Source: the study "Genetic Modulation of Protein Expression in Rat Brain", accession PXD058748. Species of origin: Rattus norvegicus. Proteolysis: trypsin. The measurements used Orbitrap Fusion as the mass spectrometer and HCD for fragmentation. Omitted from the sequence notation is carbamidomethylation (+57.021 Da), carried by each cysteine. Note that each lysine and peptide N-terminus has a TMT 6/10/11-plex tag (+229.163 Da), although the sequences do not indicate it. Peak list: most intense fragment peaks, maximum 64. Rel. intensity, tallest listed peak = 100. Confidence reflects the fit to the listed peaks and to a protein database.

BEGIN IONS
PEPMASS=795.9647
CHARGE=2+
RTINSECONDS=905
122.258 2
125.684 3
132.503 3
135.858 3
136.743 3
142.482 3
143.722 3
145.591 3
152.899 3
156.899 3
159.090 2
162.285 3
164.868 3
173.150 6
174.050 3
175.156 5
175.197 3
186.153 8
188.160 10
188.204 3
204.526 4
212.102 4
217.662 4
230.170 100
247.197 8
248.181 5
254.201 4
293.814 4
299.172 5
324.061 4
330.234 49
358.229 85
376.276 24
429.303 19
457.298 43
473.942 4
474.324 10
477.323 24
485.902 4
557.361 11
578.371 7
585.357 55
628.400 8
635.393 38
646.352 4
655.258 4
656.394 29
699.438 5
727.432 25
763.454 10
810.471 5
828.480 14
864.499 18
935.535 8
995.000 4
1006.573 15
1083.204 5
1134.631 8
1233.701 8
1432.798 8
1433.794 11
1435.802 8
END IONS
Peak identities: {"376.276": "y(1)", "477.323": "y(2)", "578.371": "y(3)", "635.393": "y(4)", "763.454": "y(5)", "864.499": "y(6)", "935.535": "y(7)", "1006.573": "y(8)", "1134.631": "y(9)", "1233.701": "y(10)", "358.229": "b(1)", "457.298": "b(2)", "585.357": "b(3)", "656.394": "b(4)", "727.432": "b(5)", "828.480": "b(6)", "810.471": "b(6)-H2O", "330.234": "a(1)", "429.303": "a(2)", "557.361": "a(3)", "628.400": "a(4)", "699.438": "a(5)", "299.172": "internal VQA", "230.170": "whole tag"}
Best hit: QVQAATQGTTK
Assignment confidence: 0.99
Other possibilities: none
Elemental formula: C62[13C]8H121N17[15N]2O22
Calculated mass: 1589.9143 Da
Mass error: +0.4 ppm
Explained intensity: 78%
Bond coverage: 10 of 10
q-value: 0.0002
From protein: HIRA interacting protein 3 (Hirip3, E9PSX7)
Taxon: Rattus norvegicus
Precursor neutral mass: 1589.915 Da
Stretches of unproven order: none